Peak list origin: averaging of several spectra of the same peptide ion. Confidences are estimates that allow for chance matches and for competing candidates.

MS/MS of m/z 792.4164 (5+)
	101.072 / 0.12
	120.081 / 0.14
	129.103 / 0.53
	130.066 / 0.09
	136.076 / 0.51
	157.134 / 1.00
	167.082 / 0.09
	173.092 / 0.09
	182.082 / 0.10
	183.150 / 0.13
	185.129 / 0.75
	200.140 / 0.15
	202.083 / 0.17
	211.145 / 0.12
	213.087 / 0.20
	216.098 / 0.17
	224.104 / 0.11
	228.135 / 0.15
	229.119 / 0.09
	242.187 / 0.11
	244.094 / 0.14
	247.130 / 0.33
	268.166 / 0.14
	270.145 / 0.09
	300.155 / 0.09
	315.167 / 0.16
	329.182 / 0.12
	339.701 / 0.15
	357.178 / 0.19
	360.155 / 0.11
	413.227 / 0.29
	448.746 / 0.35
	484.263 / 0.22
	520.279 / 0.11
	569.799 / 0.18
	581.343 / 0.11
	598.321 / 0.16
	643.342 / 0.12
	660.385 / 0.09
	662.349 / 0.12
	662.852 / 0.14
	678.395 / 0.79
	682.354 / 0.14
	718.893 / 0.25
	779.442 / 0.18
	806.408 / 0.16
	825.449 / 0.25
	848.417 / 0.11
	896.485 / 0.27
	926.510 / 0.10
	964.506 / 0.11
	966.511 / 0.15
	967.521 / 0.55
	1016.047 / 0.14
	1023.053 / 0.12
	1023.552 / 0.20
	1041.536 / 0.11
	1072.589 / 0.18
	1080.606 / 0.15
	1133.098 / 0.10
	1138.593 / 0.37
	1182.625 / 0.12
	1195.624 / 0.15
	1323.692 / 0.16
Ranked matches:
#1 AIVTN[Deamidated]DSGLMHVAAALNRPLVALYGPSSPDFTPPLSHK (0.30)
#2 AIVTNDSGLMHVAAALN[Deamidated]RPLVALYGPSSPDFTPPLSHK (0.30)
The peaks do not settle the modification site.
Ions assigned, assuming the first:
| m/z | ion |
|---|---|
| 157.134 | a2 |
| 678.395 | y6 |
| 185.129 | b2 |
| 129.103 | y1-H2O |
| 136.076 | imm(Y) |
| 1138.593 | y10 |
| 1023.552 | b20++ |
| 569.799 | y10++ |
| 779.442 | y7 |
| 339.701 | y6++ |
| 120.081 | imm(F) |
| 581.343 | y5 |
| 1041.536 | y9 |
| 360.155 | PDF internal |
| 926.510 | y8 |
| 660.385 | y6-H2O |

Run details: In terms of species, the sample is from Escherichia coli. Frag. method: HCD.